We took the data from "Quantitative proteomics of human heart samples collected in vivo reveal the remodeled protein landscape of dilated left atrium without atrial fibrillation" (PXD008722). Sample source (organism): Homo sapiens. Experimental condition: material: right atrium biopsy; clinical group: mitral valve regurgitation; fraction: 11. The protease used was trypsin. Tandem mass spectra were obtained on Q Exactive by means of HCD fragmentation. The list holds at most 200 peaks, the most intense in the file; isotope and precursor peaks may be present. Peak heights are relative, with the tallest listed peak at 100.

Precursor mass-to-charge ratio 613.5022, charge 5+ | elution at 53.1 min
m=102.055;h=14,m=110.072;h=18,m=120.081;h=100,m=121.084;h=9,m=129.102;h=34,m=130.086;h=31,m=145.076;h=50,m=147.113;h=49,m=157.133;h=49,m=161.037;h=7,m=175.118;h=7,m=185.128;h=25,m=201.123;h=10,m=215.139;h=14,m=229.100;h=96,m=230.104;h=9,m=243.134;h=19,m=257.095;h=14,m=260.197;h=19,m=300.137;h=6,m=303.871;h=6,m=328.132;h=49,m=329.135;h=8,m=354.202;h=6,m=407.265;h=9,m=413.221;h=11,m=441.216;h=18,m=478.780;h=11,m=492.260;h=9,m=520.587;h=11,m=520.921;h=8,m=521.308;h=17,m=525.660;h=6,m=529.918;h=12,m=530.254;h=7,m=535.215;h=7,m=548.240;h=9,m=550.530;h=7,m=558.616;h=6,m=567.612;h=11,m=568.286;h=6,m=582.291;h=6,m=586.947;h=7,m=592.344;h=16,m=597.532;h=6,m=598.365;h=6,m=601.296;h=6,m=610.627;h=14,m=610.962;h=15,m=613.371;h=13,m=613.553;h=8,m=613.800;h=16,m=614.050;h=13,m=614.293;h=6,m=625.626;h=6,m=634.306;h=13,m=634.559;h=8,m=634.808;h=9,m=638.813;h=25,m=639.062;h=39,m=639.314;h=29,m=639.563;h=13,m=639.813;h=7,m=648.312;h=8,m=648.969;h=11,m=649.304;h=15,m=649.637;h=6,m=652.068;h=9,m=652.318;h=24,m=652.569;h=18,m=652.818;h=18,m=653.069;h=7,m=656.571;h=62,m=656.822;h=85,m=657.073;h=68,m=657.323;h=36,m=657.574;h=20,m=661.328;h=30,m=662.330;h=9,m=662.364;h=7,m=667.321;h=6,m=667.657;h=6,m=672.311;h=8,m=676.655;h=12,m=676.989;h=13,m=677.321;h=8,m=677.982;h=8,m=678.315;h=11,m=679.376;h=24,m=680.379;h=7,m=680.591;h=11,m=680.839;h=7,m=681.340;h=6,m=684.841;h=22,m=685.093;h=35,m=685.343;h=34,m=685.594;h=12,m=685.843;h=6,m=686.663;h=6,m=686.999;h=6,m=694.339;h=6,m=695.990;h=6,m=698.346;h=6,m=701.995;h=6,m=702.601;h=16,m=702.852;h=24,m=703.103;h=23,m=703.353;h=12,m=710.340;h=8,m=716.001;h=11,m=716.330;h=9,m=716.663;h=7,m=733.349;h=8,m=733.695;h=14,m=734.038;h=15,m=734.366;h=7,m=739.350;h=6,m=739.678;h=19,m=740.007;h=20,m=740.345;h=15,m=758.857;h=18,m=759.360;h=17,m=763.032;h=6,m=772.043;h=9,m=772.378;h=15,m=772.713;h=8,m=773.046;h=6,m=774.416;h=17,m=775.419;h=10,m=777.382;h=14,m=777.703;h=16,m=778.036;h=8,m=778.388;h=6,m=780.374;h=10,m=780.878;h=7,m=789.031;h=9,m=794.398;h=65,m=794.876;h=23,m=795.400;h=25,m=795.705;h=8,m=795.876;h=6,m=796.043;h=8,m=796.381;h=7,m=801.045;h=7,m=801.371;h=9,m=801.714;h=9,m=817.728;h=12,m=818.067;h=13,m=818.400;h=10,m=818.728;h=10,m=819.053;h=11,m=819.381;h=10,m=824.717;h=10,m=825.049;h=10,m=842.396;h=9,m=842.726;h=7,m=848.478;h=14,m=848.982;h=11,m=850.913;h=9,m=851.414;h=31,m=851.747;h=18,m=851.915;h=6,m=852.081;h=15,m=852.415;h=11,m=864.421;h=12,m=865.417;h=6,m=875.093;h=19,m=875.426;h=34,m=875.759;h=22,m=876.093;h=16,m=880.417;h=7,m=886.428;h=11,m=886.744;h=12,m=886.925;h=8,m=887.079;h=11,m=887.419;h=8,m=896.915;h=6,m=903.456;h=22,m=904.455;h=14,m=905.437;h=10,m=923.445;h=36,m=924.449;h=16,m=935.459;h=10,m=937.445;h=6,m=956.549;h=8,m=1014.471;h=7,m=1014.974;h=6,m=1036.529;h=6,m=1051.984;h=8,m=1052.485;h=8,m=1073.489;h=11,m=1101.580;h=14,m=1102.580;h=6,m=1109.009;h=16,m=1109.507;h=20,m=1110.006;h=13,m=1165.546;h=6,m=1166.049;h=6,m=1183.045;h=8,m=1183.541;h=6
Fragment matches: 147.113 y1 +K | 260.197 y2 +I | 407.265 y3 +F | 521.308 y4 +N | 592.344 y5 +A | 679.376 y6 +S | 794.398 y7 +D | 923.445 y8 +E | 1036.529 y9 +L | 733.695 y18 3+ | 772.043 y19 3+ +D | 817.728 y20 3+ +H | 851.414 y21 3+ +T | 875.093 y22 3+ +A | 257.095 b2 +C(+39.99)L | 328.132 b3 +A | 441.216 b4 +L | 1014.471 b17 2+ | 676.655 b17 3+ | 795.705 b20 3+ +LED | 824.717 b21 3+ +S | 129.102 y1-H2O | 130.086 y1-NH3 | 777.382 y7-NH3 | 905.437 y8-H2O | 850.913 y14-H2O 2+ | 937.445 b16-NH3 2+ | 229.100 a2 | 300.137 a3 | 413.221 a4 | 102.055 Imm-E | 110.072 Imm-H | 120.081 Imm-F | 121.084 Imm-F iso1 | 230.104 a2 iso1 | 329.135 b3 iso1 | 676.989 b17 3+ iso1 | 677.321 b17 3+ iso2 | 680.379 y6 iso1 | 772.378 y19 3+ iso1 | 772.713 y19 3+ iso2 | 773.046 y19 3+ iso3 | 778.388 y7-NH3 iso1 | 795.400 y7 iso1 | 796.043 b20 3+ iso1 | 796.381 b20 3+ iso2 | 818.067 y20 3+ iso1 | 818.400 y20 3+ iso2 | 818.728 y20 3+ iso3 | 825.049 b21 3+ iso1 | 851.747 y21 3+ iso1 | 852.081 y21 3+ iso2 | 852.415 y21 3+ iso3 | 875.426 y22 3+ iso1 | 875.759 y22 3+ iso2 | 876.093 y22 3+ iso3 | 924.449 y8 iso1 | 1014.974 b17 2+ iso1
Likeliest peptide: C(+39.99)LALATHDNPLRREEMHLEDSANFIK
Confidence in the match: leaning, 75%
Precursor neutral mass: 3062.475 Da